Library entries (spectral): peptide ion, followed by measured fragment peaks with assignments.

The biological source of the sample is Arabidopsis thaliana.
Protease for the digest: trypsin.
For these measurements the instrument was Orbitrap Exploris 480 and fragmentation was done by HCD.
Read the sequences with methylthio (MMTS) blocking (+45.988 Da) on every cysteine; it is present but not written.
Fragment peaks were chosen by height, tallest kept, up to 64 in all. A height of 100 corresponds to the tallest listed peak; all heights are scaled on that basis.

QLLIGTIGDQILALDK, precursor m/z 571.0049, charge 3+
[120.081,10]
[126.821,8]
[129.103,12] = y(1)-H2O
[136.076,19]
[147.113,14] = y(1)
[175.120,25]
[178.627,7]
[184.961,7]
[192.972,7]
[199.180,9]
[208.622,8]
[214.155,9] = a(2)
[227.296,100]
[242.150,11] = b(2)
[262.141,19] = y(2)
[338.208,12] = b(3)-NH3
[355.234,17] = b(3)
[362.133,10]
[372.480,8]
[375.226,15] = y(3)
[381.184,8]
[443.249,9]
[446.263,25] = y(4)
[465.647,8]
[501.779,9]
[533.469,8]
[559.346,28] = y(5)
[608.376,14] = b(6)-H2O
[626.387,9] = b(6)
[672.429,18] = y(6)
[762.630,8]
[778.397,9]
[779.398,9]
[800.492,14] = y(7)
[915.515,10] = y(8)
[972.540,14] = y(9)
[1117.535,19]
[1118.543,68]
Match probability: 0.99

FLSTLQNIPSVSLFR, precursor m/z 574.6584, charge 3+
[120.081,27] = imm(F)
[129.103,10]
[157.098,6]
[175.120,10] = y(1)
[196.710,6]
[227.292,58]
[233.165,14] = a(2)
[235.433,6]
[261.160,11] = b(2)
[284.162,6] = internal PSV
[323.265,6]
[356.194,9] = internal LQN
[377.394,6]
[403.230,8] = y(7)++
[522.306,8] = y(4)
[621.374,9] = y(5)
[623.448,7]
[708.409,16] = y(6)
[773.798,8]
[788.448,6]
[804.426,9] = b(7)
[805.458,100] = y(7)
[1281.764,7]
Match probability: 0.99

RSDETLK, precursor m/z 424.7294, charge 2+
[129.103,59] = y(1)-H2O
[130.087,66] = y(1)-NH3
[131.082,2]
[147.113,86] = y(1)
[157.109,1]
[175.119,2]
[185.093,1]
[187.144,2]
[227.114,1] = b(2)-NH3
[227.291,5]
[227.306,1]
[242.187,3] = y(2)-H2O
[244.141,2] = b(2)
[244.610,2] = b(4)++
[260.198,14] = y(2)
[263.125,2]
[272.131,5]
[277.122,2]
[281.135,3]
[286.128,5] = b(5)-H2O++
[287.184,2]
[294.641,2]
[295.134,2] = b(5)++
[328.673,3]
[342.142,2] = b(3)-NH3
[359.168,30] = b(3)
[361.246,6] = y(3)
[385.220,2]
[395.203,3]
[402.715,5]
[406.717,1]
[415.723,10] = precursor-H2O++
[416.216,9] = precursor-NH3++
[460.216,7] = a(4)
[471.184,3] = b(4)-NH3
[472.277,3] = y(4)-H2O
[488.211,47] = b(4)
[490.287,7] = y(4)
[512.200,1]
[528.207,2]
[534.286,4]
[544.237,2]
[545.230,15]
[554.222,2]
[561.263,18] = a(5)
[571.248,28] = b(5)-H2O
[572.244,6]
[588.275,2]
[589.259,100] = b(5)
[607.270,2]
[630.321,9]
[656.340,4]
[657.320,4]
[658.318,13]
[674.348,70] = a(6)
[684.332,6] = b(6)-H2O
[685.320,4] = b(6)-NH3
[690.378,3]
[692.345,3] = y(6)
[702.343,49] = b(6)
[711.307,4]
[719.370,8]
[720.355,11]
[789.401,3]
Match probability: 0.90